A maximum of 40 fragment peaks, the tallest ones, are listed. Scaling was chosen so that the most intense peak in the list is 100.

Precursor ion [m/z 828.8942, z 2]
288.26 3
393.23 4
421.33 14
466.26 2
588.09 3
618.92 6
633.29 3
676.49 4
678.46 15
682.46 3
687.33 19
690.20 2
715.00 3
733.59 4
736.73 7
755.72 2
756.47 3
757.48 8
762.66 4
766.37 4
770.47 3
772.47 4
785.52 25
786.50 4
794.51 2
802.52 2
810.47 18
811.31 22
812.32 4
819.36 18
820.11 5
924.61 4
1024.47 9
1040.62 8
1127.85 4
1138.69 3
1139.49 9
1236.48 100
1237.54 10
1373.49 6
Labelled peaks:
y6 676.49
y9 +YQG 1024.47
y10 +D 1139.49
y11 +P 1236.48
y11++ 618.92
y12 +H 1373.49
y12++ 687.33
y14++ +AV 772.47
b4 421.33
b6 +PD 633.29
b8 +YQ 924.61
y12-H2O++ 678.46
a4 393.23
parent-H2O++ 820.11
y11 13C 1237.54
Candidate peptides:
  IAVHPDYQGMGYGSR(+6.02), probability 0.99
PTMs: a heavy SILAC label on R15
Chemical formula: C66[13C]6H107N21O22S
Monoisotopic mass: 1655.7822 Da
Share of listed intensity explained: 57%
Backbone bonds with an ion: 7 of 14
Protein: RNA cytidine acetyltransferase (Nat10, Q8K224)
Protein's organism: Mus musculus
Order not fixed by the main ion series: A2-V3, Y7-Q8, M10-R15

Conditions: The sample comes from Mus musculus. Sample conditions: strain: TtT/GF; material: cultured cells; silac mix: vehicle (light) and TGFβ (heavy); fraction: fraction 15. Enzyme used for proteolysis: trypsin. The experiment used LTQ Orbitrap as its mass spectrometer. Fragment m/z values are accurate only to about 0.5.